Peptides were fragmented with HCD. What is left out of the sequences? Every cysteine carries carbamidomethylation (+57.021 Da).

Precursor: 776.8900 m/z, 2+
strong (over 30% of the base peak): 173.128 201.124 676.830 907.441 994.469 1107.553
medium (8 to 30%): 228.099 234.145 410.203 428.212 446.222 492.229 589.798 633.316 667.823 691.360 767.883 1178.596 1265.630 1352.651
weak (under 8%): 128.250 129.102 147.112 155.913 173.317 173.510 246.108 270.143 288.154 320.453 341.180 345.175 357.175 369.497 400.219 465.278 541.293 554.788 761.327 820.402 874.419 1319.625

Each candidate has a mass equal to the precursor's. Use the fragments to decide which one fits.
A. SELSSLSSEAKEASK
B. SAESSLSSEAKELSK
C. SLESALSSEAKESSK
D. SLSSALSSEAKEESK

D; SLSSALSSEAKEESK. How many b and y ions does each candidate match? 3 for A, 3 for B, 6 for C and 18 for D.

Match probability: 99%
Explained peaks: {"y9": 994.469, "y10": 1107.553, "a2": 173.128, "y13++": 676.830, "b2": 201.124, "y8": 907.441, "b5-H2O": 428.212, "y2": 234.145, "y13": 1352.651, "precursor-H2O++": 767.883, "y4": 492.229, "y12++": 633.316, "y6": 691.360, "y12": 1265.630, "y11": 1178.596, "internal SSA-H2O": 228.099, "b5": 446.222, "y11++": 589.798, "y13-H2O++": 667.823, "b3": 288.154, "y3-H2O": 345.175, "b13": 1319.625, "internal SSA": 246.108, "y7": 820.402, "y1-H2O": 129.102, "b6-H2O": 541.293, "y1": 147.112, "b4-H2O": 357.175, "b3-H2O": 270.143}